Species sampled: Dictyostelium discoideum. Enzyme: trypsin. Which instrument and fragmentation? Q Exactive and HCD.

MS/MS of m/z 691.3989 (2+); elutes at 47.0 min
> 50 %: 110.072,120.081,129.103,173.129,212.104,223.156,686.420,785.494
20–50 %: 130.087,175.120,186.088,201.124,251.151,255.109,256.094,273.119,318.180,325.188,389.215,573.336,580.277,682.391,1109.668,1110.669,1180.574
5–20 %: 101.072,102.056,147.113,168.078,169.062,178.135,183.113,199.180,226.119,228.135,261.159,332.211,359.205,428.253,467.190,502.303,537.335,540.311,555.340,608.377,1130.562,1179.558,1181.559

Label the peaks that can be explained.
147.113 [y1], 261.159 [y2], 318.180 [y3], 389.215 [y4], 502.303 [y5], 573.336 [y6], 686.420 [y7], 785.494 [y8], 1109.668 [y11], 555.340 [y11++], 186.088 [b2], 273.119 [b3], 129.103 [y1-H2O], 130.087 [y1-NH3], 168.078 [b2-H2O], 169.062 [b2-NH3], 255.109 [b3-H2O], 256.094 [b3-NH3], 467.190 [b5-NH3], 580.277 [b6-NH3], 101.072 [a1], 682.391 [p-H2O++], 212.104 [int(PN)], 228.135 [int(NI)], 325.188 [int(PNI)], 608.377 [int(PNIVIA)], 1110.669 [y11 iso1]

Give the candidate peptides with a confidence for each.
QGSPNIVIALAGNK - 0.99

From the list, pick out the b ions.
b2 and b3.